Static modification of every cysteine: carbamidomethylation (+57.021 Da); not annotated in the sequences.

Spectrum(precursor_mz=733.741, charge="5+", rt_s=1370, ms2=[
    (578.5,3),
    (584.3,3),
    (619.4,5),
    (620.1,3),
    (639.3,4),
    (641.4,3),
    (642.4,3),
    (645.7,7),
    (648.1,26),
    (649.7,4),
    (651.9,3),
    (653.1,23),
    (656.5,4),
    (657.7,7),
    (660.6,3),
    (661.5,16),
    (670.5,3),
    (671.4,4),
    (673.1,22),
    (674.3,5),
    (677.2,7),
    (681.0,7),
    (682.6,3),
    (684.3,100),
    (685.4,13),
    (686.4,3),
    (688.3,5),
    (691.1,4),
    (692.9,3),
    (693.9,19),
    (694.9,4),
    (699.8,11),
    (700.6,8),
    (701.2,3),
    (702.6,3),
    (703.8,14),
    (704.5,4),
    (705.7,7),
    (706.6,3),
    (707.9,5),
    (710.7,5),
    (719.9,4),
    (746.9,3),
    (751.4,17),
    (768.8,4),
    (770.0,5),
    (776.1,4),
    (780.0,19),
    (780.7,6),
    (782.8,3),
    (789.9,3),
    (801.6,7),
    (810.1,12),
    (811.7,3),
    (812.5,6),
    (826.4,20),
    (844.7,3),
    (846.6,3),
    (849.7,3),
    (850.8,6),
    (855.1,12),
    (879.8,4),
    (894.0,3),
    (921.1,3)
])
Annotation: no ion series assigned
ID: no peptide assigned

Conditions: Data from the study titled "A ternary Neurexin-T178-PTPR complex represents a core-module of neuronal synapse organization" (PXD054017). Species in the dataset: Mus musculus and Rattus norvegicus. Experimental condition: material: brain membrane fraction; treatment: control IgG affinity purification; method: Orbitrap Elite, CID top10. The proteins were cleaved with trypsin. Frag. method: CID. Fragment masses are of low resolution, good to about 0.5 m/z.